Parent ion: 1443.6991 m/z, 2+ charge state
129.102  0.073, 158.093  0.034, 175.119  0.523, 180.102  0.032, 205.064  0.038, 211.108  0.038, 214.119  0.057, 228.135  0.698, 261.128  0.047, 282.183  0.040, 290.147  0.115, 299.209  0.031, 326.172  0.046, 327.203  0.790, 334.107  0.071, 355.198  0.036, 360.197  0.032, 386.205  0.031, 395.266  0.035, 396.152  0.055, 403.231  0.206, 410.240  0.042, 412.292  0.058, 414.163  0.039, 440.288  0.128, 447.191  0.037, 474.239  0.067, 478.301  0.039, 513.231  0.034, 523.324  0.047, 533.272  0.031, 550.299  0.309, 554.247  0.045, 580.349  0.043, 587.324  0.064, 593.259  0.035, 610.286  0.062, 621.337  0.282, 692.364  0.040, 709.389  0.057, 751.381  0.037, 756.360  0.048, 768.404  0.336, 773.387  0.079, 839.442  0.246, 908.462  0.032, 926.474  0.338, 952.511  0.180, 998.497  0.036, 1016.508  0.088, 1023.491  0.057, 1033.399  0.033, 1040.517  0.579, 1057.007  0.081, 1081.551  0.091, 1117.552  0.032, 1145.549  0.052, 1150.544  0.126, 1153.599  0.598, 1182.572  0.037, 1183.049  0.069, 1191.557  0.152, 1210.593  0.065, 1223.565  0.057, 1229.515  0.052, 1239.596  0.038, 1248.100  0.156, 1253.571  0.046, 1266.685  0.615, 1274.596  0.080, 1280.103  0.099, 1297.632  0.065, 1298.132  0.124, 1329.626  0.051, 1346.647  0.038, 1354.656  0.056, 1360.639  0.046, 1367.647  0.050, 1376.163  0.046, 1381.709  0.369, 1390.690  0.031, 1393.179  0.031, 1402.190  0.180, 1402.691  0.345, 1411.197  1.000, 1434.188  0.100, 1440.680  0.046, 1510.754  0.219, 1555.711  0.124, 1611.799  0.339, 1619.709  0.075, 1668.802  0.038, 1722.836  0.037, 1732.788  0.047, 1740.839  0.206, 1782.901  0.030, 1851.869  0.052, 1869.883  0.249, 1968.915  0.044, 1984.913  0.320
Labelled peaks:
ion	m/z
y1-17	158.093
y1	175.119
M[Oxidation]G internal	205.064
b2-17	211.108
NV internal	214.119
b2	228.135
LM[Oxidation] internal	261.128
y2	290.147
a3	299.209
b3	327.203
M[Oxidation]GE internal	334.107
VLM[Oxidation] internal	360.197
y3-17	386.205
y3	403.231
a4	412.292
b4	440.288
LM[Oxidation]GE internal	447.191
NVLM[Oxidation] internal	474.239
b5-64	523.324
y4-17	533.272
y4	550.299
b6-64	580.349
b5	587.324
y5	621.337
b7-64	709.389
y6-17	751.381
b7-17	756.360
y6	768.404
b7	773.387
y7	839.442
y8-18	908.462
y8	926.474
b9-64	952.511
b9-18	998.497
b9	1016.508
y9-17	1023.491
y9	1040.517
y18^2+	1057.007
b10-64	1081.551
a10	1117.552
b10	1145.549
y10	1153.599
y21-64^2+	1191.557
b11-64	1210.593
y21^2+	1223.565
y22-64^2+	1248.100
y11	1266.685
b11	1274.596
y22^2+	1280.103
y23-64^2+	1297.632
y23-64^2+ isotope	1298.132
y23^2+	1329.626
y12	1381.709
prec-64^2+	1411.197
prec-18^2+	1434.188
b13-64	1440.680
y13	1510.754
b14-64	1555.711
y14	1611.799
b14	1619.709
b15-64	1668.802
y15-18	1722.836
b15	1732.788
y15	1740.839
y16-18	1851.869
y16	1869.883
y17	1984.913
Match: LNVLM[Oxidation]GEKDEETEDILNSAFAFLDR isolated at M+1
Assignment confidence: high
Monoisotopic mass: 2884.3801 Da; Matched intensity: 85%

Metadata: This one is from Prevotella intermedia ATCC 25611 = DSM 20706. Prevotella intermedia was fractionated into membrane, soluble, detergent-extracted inner membrane and outer membrane vesicle samples to characterise its O-glycoproteome. Some membrane and vesicle samples were partially deglycosylated with trifluoromethanesulfonic acid. Proteins were separated by SDS-PAGE into 12 gel segments, digested and analysed by LC-MS/MS. Cells lysed and fractionated; SDS-PAGE into 12 gel segments, in-gel trypsin digestion; Dionex UHPLC with Orbitrap Fusion Lumos, FAIMS, HCD/CID/ETD/EThcD. Experimental condition: strain: ATCC 25611. Enzyme used for proteolysis: trypsin. Spectrometer: Orbitrap Fusion Lumos.